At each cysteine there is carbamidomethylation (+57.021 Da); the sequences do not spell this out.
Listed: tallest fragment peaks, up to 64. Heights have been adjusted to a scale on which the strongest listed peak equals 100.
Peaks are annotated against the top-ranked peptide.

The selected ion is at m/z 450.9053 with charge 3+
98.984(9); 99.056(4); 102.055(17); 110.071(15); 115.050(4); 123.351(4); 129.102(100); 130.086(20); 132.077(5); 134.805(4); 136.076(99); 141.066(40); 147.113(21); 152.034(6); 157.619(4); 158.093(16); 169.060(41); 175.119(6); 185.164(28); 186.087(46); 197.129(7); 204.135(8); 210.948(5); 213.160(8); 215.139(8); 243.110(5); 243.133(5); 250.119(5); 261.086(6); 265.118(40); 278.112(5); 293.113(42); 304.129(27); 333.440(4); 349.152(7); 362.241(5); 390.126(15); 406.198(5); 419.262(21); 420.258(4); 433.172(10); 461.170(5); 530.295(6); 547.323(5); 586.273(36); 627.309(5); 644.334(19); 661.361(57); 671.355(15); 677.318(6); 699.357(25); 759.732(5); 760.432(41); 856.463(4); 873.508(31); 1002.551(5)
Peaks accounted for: 147.11 [y1]; 362.24 [y3]; 419.26 [y4]; 547.32 [y5]; 661.36 [y6]; 760.43 [y7]; 873.51 [y8]; 1002.55 [y9]; 186.09 [b2]; 349.15 [b3]; 129.10 [y1-H2O]; 130.09 [y1-NH3]; 530.30 [y5-NH3]; 644.33 [y6-NH3]; 169.06 [b2-NH3]; 461.17 [b4-NH3]; 158.09 [a2]; 185.16 [LV-CO internal]; 213.16 [LV internal]; 215.14 [EL-CO internal]; 243.11 [NQ internal]; 243.13 [EL internal]; 250.12 [NY-CO internal]; 265.12 [YE-CO internal]; 278.11 [NY internal]; 293.11 [YE internal]; 406.20 [YEL internal]; 102.06 [immonium E]; 136.08 [immonium Y]
Interpretation: ANYELVNQGSKK - 99%
Modifications: none
Theoretical neutral mass: 1349.6939 Da
Intensity explained: 72%
Bond coverage: 9 of 11
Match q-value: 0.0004
Observed mass: 1349.694 Da
Order not shown by the fragments: A1-N2, S10-K11

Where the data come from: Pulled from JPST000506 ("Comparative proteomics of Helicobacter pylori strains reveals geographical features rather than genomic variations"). Bacterial cell lysates digested with trypsin, with phosphopeptide analysis; LC-MS/MS on Q Exactive and TripleTOF 5600 instruments. Experimental condition: organism: Helicobacter pylori. Cleavage enzyme: trypsin.